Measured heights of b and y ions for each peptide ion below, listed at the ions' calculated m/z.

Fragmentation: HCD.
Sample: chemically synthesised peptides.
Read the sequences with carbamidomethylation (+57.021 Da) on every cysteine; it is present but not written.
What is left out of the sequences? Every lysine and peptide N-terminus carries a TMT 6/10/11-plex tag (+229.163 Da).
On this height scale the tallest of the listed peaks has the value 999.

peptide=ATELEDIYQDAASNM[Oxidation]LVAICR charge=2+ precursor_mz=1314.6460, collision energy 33
175.119 140 y1+
301.207 220 b1+
335.150 160 y2+
402.255 150 b2+
448.234 90 y3+
519.271 320 y4+
531.298 360 b3+
618.339 100 y5+
644.382 260 b4+
731.423 80 y6+
773.424 320 b5+
878.459 30 y7+
888.451 999 b6+
992.502 40 y8+
1001.535 440 b7+
1079.534 40 y9+
1150.571 50 y10+
1164.599 220 b8+
1221.608 210 y11+
1292.657 110 b9+
1336.635 50 y12+
1407.684 240 b10+
1464.693 60 y13+
1478.721 60 b11+
1549.758 40 b12+

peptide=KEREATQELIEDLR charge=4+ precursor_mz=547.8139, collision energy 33
175.119 90 y1+
288.203 999 y2+
294.218 10 b1++
323.182 20 y5++
391.905 20 b6+++
403.230 60 y3+
434.591 120 b7+++
477.605 539 b8+++
501.311 10 b4++
515.300 340 b9+++
532.273 190 y4+
552.994 70 b10+++
587.353 30 b6++
596.009 60 b11+++
634.351 360 b12+++
645.357 210 y5+
651.383 80 b7++
715.904 460 b8++
758.441 90 y6+
772.446 220 b9++
828.988 20 b10++
887.483 20 y7+
951.023 10 b12++

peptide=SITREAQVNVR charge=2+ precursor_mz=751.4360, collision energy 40
175.119 999 y1+
274.187 140 y2+
317.202 370 b1+
388.230 90 y3+
408.742 60 b5++
430.286 210 b2+
487.299 80 y4+
508.290 190 b7++
531.334 110 b3+
557.825 90 b8++
593.339 70 y10++
614.846 559 b9++
615.357 400 y5+
664.380 170 b10++
686.394 310 y6+
815.437 150 y7+
816.478 80 b5+
887.515 50 b6+
1015.573 50 b7+
1072.586 60 y9+
1228.685 100 b9+

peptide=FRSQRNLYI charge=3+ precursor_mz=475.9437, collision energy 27
132.102 999 y1+
267.173 444 b2++
295.165 555 y2+
452.769 222 b5++
509.791 111 b6++
566.333 111 b7++
647.865 222 b8++
893.484 111 y7+

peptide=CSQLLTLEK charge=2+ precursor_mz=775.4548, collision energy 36
376.276 999 y1+
390.201 639 b1+
477.233 300 b2+
505.318 619 y2+
605.291 949 b3+
618.402 509 y3+
718.376 989 b4+
719.450 819 y4+
831.460 939 b5+
832.534 679 y5+
932.507 719 b6+
945.618 360 y6+
1045.591 310 b7+
1073.677 140 y7+
1160.709 480 y8+
1174.634 539 b8+